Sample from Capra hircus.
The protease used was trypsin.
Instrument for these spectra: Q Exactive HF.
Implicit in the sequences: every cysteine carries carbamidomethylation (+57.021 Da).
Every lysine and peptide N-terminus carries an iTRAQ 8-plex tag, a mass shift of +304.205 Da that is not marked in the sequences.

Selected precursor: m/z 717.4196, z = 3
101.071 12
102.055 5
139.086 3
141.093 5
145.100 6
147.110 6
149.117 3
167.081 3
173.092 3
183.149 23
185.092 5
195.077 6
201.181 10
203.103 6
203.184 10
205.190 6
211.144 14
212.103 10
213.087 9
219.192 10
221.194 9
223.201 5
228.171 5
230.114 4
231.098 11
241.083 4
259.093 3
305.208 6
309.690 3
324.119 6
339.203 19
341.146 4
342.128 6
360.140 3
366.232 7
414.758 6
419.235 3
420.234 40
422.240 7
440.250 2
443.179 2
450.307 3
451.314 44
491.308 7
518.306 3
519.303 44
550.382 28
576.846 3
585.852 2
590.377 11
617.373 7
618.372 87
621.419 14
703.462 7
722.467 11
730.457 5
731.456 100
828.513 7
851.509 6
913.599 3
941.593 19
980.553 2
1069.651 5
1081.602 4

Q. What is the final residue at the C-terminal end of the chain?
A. Lysine, i.e. K.

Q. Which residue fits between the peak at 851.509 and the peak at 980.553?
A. Gap: 129.044 | Match: glutamate (E) | Residue mass: 129.043

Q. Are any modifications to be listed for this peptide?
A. No, none to report.

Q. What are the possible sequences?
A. DVVLPIQTEETAVK
Reliability: 99%

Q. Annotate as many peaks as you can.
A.
101.071 → imm Q
102.055 → imm E
173.092 → int(TA)
183.149 → int(LP-CO)
203.103 → int(TE-CO)
211.144 → int(LP)
212.103 → int(QT-H2O)
213.087 → int(TE-H2O)
230.114 → int(QT)
231.098 → int(TE)
241.083 → int(EE-H2O)
259.093 → int(EE)
305.208 → tag ion
339.203 → int(PIQ)
342.128 → int(TEE-H2O)
360.140 → int(TEE)
420.234 → b1
440.250 → int(PIQT)
451.314 → y1
491.308 → a2
519.303 → b2
550.382 → y2
590.377 → a3
618.372 → b3
621.419 → y3
703.462 → a4
722.467 → y4
731.456 → b4
828.513 → b5
851.509 → y5
913.599 → a6
941.593 → b6
980.553 → y6
1069.651 → b7
1081.602 → y7